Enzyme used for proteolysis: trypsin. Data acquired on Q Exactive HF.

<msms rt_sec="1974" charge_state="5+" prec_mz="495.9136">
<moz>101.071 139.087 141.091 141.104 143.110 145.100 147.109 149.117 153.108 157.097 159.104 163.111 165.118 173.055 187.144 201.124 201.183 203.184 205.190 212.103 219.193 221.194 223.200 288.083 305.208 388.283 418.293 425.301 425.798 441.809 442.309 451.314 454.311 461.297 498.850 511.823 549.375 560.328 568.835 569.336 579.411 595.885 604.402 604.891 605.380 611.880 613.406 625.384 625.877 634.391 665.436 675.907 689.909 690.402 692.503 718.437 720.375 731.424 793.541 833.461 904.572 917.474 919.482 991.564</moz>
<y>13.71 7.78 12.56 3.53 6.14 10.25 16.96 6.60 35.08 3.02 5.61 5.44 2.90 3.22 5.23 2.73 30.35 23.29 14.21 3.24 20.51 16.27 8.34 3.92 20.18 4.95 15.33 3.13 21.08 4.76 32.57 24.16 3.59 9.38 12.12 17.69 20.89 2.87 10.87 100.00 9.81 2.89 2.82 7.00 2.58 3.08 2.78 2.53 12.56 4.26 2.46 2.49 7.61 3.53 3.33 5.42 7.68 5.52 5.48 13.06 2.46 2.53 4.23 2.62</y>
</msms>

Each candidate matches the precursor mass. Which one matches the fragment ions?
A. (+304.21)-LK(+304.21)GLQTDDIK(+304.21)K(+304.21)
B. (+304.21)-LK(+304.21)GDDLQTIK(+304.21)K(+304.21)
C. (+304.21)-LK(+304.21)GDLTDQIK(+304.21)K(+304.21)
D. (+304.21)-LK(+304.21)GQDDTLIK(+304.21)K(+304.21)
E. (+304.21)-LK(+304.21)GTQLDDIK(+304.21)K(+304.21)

B, namely (+304.21)-LK(+304.21)GDDLQTIK(+304.21)K(+304.21).

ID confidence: high, 99%
Matched peaks:
ion	m/z
imm Q	101.071
internal GD	173.055
internal GDD	288.083
whole tag	305.208
b1	418.293
b2^2+	425.798
y2^2+	442.309
y1	451.314
b3^2+	454.311
y3^2+	498.850
b4^2+	511.823
y4^2+	549.375
b5-H2O^2+	560.328
b5^2+	569.336
y5-H2O^2+	604.402
y5-NH3^2+	604.891
y5^2+	613.406
b6^2+	625.877
b7^2+	689.909
internal K(+304.21)GDD	720.375
b8-H2O^2+	731.424